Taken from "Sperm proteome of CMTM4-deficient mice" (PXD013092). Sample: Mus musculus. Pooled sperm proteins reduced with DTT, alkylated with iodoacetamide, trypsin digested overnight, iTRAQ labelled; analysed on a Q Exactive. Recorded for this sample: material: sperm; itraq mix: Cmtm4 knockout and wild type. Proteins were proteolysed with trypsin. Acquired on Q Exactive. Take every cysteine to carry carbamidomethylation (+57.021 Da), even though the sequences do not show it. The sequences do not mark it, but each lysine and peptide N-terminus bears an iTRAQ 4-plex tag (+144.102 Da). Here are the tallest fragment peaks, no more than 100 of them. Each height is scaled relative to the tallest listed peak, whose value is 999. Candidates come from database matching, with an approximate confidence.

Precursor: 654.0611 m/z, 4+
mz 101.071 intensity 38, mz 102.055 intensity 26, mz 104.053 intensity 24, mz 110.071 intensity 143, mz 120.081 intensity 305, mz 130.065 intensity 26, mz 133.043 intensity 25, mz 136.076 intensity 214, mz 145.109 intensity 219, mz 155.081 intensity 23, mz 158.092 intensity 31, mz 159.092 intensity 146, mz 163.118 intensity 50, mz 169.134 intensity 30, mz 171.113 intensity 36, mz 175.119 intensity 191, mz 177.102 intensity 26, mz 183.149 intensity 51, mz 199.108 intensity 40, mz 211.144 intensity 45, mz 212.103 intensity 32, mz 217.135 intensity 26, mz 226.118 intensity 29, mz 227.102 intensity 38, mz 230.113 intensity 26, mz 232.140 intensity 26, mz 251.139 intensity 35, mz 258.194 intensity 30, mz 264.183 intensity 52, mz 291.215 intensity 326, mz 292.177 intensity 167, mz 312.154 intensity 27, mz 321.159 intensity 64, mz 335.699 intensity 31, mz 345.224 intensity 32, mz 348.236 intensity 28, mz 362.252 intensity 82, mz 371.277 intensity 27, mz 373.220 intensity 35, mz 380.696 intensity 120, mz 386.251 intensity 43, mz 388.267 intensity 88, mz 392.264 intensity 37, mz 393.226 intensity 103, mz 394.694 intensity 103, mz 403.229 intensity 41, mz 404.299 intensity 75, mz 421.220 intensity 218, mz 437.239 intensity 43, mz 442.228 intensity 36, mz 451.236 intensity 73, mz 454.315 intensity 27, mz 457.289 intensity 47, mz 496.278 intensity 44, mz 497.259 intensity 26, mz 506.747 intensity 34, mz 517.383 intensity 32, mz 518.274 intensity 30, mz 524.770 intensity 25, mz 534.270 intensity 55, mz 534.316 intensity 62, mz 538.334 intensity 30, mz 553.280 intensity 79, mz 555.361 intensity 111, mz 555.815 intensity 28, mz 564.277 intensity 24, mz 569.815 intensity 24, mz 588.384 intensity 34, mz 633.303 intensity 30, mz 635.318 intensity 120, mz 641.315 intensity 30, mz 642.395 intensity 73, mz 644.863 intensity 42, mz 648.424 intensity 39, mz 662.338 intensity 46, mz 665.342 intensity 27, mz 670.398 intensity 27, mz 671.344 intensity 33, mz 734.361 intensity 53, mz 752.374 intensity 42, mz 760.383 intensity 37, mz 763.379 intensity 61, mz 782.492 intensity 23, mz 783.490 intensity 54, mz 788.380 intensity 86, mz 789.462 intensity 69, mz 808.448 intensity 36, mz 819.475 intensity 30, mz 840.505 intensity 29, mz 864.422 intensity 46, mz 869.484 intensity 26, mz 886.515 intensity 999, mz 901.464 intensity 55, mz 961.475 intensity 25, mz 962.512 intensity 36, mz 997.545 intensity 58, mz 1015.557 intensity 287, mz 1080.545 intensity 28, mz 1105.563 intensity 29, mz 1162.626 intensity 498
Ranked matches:
  TNHSGFLFGFGDGGGGPTQTMLDR - 0.99
Formula: C111[13C]3H169N32[15N]O36S
Intensity explained: 26%
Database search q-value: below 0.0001
Peak identities: immonium F at 120.081 | intact tag at 145.109 | y1 at 175.119 | immonium H at 110.071 | y5 at 635.318 | b6++ at 394.694 | b6 at 788.380 | b9++ at 553.280 | b7++ at 451.236 | b5++ at 321.159 | y6 at 763.379 | b7 at 901.464 | y4 at 534.270 | y7 at 864.422 | y3 at 403.229 | immonium Q at 101.071 | a6 at 760.383 | b7-H2O++ at 442.228 | int GGP at 212.103 | y1-NH3 at 158.092 | b5 at 641.315 | b9 at 1105.563 | b5-H2O++ at 312.154 | b3 at 497.259 | b8++ at 524.770 | y8 at 961.475 | immonium M at 104.053